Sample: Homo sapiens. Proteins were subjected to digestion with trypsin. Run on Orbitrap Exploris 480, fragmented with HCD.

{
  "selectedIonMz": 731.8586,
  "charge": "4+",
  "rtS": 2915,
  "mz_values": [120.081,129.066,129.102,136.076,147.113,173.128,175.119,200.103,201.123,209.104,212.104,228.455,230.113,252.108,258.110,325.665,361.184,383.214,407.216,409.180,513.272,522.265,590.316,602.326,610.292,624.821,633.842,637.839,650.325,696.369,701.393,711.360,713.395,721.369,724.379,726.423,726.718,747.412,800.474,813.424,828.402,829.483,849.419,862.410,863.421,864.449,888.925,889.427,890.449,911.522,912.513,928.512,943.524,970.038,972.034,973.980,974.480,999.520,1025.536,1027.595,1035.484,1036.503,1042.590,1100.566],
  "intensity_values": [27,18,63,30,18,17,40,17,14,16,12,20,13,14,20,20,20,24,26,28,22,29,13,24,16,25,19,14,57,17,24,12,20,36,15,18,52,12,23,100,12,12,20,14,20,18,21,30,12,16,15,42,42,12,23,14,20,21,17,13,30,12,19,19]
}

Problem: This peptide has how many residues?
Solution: It contains 27 residues.

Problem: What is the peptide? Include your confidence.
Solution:
1. HAAELQAQEGLSNDGETMVNVPHIHAR: 0.99

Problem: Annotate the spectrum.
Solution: 650.325 [b6] | 943.524 [y8] | 175.119 [y1] | 721.369 [b7] | 889.427 [y16^2 iso1] | 1035.484 [b10] | 522.265 [b5] | 409.180 [b4] | 383.214 [y3] | 888.925 [y16^2] | 361.184 [b7^2] | 325.665 [b6^2] | 974.480 [y18^2 iso1] | 849.419 [b8] | 1042.590 [y9] | 209.104 [b2] | 637.839 [y11^2] | 973.980 [y18^2] | 829.483 [y7]
Likely co-fragmented peptide: QEVSRIPASQTSVPFDHLGK, charge 3, m/z 732.72; its peaks: 147.113 [y1] | 258.110 [b2] | 713.395 [b6] | 813.424 [y7] | 999.520 [y9] | 1100.566 [y10]